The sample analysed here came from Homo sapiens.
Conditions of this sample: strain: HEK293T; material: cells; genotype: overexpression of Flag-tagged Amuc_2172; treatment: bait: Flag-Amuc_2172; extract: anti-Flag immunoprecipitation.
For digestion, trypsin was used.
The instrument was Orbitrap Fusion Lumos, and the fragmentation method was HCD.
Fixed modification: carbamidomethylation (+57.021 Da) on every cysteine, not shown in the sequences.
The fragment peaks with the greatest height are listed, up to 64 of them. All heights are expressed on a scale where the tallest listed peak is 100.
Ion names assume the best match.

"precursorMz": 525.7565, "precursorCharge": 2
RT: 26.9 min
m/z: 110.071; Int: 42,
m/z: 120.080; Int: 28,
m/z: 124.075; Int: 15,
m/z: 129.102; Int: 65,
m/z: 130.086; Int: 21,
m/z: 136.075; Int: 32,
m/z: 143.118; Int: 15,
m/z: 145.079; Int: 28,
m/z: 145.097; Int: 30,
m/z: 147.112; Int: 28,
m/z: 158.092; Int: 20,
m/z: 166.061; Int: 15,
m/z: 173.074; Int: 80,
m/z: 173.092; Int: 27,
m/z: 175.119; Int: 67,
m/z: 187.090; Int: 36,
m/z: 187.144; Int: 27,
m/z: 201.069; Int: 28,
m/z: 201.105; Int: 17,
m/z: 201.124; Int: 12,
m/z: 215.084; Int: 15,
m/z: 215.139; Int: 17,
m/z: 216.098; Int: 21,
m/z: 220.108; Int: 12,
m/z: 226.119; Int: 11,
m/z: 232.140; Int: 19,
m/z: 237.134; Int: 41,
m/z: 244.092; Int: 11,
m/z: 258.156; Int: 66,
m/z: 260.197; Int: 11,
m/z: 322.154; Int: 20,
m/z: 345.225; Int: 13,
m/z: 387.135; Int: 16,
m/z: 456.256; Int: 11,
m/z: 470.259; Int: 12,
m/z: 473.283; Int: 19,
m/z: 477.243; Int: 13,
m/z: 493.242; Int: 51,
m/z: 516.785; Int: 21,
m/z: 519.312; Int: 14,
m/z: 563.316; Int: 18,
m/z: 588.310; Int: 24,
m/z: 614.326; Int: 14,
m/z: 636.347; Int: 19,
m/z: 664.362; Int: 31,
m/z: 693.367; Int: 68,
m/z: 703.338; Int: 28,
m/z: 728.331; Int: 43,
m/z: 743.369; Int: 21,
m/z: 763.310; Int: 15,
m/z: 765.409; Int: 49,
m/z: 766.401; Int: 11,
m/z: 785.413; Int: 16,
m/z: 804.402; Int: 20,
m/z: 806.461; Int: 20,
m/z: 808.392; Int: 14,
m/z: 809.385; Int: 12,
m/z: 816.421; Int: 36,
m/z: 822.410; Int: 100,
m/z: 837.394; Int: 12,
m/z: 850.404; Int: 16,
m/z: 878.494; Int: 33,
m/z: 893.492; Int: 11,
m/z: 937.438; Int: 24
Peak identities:
- 175.119: y1
- 345.225: y3
- 473.283: y4
- 636.347: y5
- 693.367: y6
- 804.402: y7
- 763.310: b7
- 158.092: y1-NH3
- 456.256: y4-NH3
- 136.075: imm. Y
Proposed peptide: M[Oxidation]VE[Dehydrated]GYQGLR - 40%; something unlisted - 60%
Neutral mass: 1049.498 Da